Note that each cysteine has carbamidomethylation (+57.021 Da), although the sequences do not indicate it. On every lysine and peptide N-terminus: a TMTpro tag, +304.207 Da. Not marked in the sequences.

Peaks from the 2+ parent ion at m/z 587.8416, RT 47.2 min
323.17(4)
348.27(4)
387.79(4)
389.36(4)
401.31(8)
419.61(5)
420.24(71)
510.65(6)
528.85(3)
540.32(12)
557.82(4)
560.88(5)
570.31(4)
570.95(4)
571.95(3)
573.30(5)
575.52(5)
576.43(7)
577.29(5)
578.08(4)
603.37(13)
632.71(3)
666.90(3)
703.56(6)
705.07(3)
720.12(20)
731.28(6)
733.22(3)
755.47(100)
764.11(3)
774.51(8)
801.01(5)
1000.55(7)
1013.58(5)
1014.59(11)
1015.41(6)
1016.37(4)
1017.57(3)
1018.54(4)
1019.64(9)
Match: DPQEILR [65%]; alternatively something else [35%]
Precursor neutral mass: 1173.669 Da
Annotated peaks: y3 = 401.31, y6 = 755.47, b1 = 420.24, b4 = 774.51, b6 = 1000.55

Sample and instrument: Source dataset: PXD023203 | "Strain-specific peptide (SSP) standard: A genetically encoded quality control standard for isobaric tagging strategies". The sample comes from Mus musculus. Sample details: material: liver; mixed channels: liver from 8 mouse strains (129S1/SvImJ, A/J, C57BL/6J, CAST/EiJ, NOD/ShiLtJ, NZO/HlLtJ, PWK/PhJ, WSB/EiJ). The enzyme used for digestion was trypsin. MS2 spectra: CID, acquired on Orbitrap Eclipse. Fragment m/z values are accurate only to about 0.5.